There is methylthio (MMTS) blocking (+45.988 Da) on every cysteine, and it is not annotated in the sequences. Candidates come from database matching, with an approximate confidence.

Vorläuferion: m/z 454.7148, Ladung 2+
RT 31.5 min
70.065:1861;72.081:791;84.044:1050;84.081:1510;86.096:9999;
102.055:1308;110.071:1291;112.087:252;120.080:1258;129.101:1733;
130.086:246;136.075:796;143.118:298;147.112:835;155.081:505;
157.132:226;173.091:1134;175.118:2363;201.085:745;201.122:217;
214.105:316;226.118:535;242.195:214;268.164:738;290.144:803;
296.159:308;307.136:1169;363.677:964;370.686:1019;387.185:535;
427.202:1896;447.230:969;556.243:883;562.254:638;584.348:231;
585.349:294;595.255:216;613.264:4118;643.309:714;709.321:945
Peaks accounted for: {"175.118": "y1 +R", "290.144": "y2 +D", "427.202": "y3 +H", "556.243": "y4 +E", "613.264": "y5 +G", "307.136": "y5^2+", "363.677": "y6^2+ +I", "296.159": "b3 +[Gln->pyro-Glu]-QAI", "595.255": "y5-H2O", "709.321": "y6-NH3", "84.044": "a1", "155.081": "a2", "268.164": "a3", "86.096": "Imm-L/I", "102.055": "Imm-E", "110.071": "Imm-H", "112.087": "Imm-R-NH3"}
First choice: [Gln->pyro-Glu]-QAIGEHDR
Certainty: 99%
Modifications: cyclisation to pyroglutamate on the N-terminus
Elemental formula: C37H57N13O14
Matched intensity: 63%
Bonds covered: 6 of 7
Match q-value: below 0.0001
Source protein: Plasma membrane iron permease (FTR1, P40088)
Observed mass: 907.415 Da
Order taken from the database: Q1-A2

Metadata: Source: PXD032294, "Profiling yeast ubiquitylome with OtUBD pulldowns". This one is from Saccharomyces cerevisiae. Digestion was done with trypsin. Spectrometer: Q Exactive.